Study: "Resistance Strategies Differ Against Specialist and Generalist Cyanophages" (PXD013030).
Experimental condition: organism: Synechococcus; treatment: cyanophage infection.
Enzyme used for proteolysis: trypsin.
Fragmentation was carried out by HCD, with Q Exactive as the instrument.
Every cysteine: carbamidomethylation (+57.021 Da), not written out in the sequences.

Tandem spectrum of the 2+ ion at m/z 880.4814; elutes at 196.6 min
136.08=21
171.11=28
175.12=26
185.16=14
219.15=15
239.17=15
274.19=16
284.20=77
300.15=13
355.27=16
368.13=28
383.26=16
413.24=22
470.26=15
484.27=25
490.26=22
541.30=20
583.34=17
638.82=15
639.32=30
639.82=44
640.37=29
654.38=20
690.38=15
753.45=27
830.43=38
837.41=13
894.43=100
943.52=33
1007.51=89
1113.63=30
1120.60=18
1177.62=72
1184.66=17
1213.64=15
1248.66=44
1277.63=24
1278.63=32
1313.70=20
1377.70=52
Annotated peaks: y1 +R (175.12); y2 +V (274.19); y4 +SE (490.26); y6 +TV (690.38); y7 +M(ox) (837.41); y8 +G (894.43); y9 +I (1007.51); y10 +I (1120.60); y11 +G (1177.62); y12 +A (1248.66); y13 +E (1377.70); b2 +VA (171.11); b3 +L (284.20); b4 +V (383.26); b6 +EA (583.34); b7 +G (640.37); b8 +I (753.45); y8-CH4SO (830.43); y9-CH4SO (943.52); y11-CH4SO (1113.63); y12-CH4SO (1184.66); y13-CH4SO (1313.70); a4 (355.27); int VEA (300.15); int ALVE (413.24)
Peptide: VALVEAGIIGM(ox)TVSEVR 99%
Chemical formula: C76H134N20O25S | Mass error: -3.8 ppm | Explained intensity: 72% | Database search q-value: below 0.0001 | Observed mass: 1758.948 Da | Residues the ladder does not order: V1-A2, T12-V13, S14-E15